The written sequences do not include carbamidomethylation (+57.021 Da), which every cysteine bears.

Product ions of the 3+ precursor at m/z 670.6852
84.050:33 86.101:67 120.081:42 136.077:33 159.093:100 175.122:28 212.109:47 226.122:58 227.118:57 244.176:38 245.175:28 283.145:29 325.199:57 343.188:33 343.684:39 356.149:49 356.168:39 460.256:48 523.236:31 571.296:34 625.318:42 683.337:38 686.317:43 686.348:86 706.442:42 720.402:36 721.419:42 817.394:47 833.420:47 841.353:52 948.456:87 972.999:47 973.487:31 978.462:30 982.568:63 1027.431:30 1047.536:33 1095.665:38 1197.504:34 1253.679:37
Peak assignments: 120.081 = imm. F; 159.093 = imm. W; 460.256 = y4; 625.318 = int PAIEVD; 686.348 = y6; 833.420 = y7; 948.456 = y8
Likeliest peptide: VGWPLPAIEVDFPEGIDR [0.60]; alternatively another sequence or form [0.40]

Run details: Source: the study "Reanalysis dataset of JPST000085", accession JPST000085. Origin (species): Homo sapiens. Sample conditions: strain: 585A1 induced pluripotent stem cell line; material: cells. Protease for the digest: trypsin. Acquired on TripleTOF 5600.